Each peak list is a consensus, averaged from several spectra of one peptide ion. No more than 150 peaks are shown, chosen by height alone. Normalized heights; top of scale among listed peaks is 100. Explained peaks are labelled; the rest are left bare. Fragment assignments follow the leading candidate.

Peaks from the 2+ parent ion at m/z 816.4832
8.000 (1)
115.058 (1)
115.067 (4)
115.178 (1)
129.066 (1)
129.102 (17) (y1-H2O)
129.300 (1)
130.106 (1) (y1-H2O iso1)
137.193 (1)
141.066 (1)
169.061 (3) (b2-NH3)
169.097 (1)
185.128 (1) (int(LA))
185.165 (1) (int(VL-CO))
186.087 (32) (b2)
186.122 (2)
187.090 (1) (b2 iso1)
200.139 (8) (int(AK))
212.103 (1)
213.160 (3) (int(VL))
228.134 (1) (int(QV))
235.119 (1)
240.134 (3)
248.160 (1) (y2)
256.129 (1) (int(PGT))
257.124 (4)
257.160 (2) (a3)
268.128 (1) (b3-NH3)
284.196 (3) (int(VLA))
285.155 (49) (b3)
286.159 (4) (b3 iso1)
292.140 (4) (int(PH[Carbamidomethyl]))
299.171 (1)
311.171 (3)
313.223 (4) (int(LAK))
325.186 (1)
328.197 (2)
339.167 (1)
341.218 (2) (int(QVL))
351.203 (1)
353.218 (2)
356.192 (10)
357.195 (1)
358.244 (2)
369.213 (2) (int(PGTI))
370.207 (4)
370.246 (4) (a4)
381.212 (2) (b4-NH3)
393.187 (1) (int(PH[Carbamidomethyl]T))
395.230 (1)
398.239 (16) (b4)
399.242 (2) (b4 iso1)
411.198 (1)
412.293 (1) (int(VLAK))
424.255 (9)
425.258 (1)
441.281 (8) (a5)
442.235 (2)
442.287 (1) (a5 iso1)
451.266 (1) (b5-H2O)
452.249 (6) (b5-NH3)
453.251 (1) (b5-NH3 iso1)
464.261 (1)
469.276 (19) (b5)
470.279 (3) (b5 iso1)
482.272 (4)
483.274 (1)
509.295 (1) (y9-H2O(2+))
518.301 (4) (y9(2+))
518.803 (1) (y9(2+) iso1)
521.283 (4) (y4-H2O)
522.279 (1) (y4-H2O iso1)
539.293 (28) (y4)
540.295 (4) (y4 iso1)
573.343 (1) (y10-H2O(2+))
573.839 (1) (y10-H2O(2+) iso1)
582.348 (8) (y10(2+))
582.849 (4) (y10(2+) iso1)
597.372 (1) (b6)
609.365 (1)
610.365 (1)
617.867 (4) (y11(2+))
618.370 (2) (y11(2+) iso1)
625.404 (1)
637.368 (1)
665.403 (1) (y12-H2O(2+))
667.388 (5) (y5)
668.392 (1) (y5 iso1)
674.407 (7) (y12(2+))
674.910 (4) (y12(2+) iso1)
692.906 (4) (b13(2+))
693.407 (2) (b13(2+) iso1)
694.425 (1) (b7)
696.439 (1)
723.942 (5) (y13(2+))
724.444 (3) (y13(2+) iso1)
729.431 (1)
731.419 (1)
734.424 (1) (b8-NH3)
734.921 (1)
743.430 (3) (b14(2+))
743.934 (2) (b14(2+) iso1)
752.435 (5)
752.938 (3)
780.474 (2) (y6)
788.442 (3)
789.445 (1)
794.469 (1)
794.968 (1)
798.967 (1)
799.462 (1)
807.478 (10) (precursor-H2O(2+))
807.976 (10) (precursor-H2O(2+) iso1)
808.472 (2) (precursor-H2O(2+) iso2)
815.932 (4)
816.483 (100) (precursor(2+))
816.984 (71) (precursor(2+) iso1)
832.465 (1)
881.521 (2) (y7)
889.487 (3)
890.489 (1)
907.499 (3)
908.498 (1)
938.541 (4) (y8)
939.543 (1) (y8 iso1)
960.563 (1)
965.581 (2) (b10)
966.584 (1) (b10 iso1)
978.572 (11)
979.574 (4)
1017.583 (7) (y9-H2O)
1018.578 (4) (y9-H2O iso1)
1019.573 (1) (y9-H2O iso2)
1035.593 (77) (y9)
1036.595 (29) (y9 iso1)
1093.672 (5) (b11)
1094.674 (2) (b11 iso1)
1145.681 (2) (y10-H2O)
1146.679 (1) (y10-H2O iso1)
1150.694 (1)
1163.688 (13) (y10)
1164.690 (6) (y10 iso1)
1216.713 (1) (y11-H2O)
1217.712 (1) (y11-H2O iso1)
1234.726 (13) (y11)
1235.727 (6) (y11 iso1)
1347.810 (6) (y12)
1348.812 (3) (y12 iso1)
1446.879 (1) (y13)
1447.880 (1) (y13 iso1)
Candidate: GQVLAKPGTIKPH[Carbamidomethyl]TK (prob. 0.98)
Modifications: carbamidomethylation on H13 | Monoisotopic mass: 1630.9519 Da | Residues whose order the peaks leave open: G1-Q2, P12-H13

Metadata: Sample from Escherichia coli. Fragment ions were generated by HCD.